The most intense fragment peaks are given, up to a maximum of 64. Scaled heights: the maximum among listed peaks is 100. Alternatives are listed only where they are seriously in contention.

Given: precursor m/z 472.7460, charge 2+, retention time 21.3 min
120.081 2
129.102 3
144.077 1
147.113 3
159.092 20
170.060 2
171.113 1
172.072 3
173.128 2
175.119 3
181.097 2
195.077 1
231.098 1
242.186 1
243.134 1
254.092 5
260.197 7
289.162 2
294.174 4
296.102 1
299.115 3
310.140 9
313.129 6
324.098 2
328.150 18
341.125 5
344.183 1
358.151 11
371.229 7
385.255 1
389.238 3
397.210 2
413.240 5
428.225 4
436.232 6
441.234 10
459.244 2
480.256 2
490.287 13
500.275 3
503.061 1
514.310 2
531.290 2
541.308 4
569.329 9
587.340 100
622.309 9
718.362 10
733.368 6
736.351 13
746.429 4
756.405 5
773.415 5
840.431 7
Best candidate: NGWPTELK
Estimated confidence: near certain, 99%
Molecular formula: C43H65N11O13 | Precursor mass error: +1.2 ppm | Bonds covered: 6 of 7 | Order taken from the database: N1-G2
Fragment ions: 587.340 is y5, 159.092 is immonium W, 328.150 is internal PTE, 490.287 is y4, 358.151 is b3, 441.234 is internal PTEL, 310.140 is internal PTE-H2O, 569.329 is y5-H2O, 260.197 is y2, 371.229 is y3-H2O, 773.415 is y6, 341.125 is b3-NH3, 294.174 is y5^2+, 129.102 is y1-H2O, 147.113 is y1, 389.238 is y3, 172.072 is b2, 344.183 is internal TEL, 144.077 is a2, 242.186 is y2-H2O, 231.098 is internal TE, 243.134 is internal EL

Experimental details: The sample under study is from Polytomella sp. SAG 198.80. Sample conditions: strain: SAG 198.80; material: cells; medium: HBP medium with butyrate (1 gC/L); time: exponential growth phase. Digestion of the proteins employed trypsin. The data come from Q Exactive HF.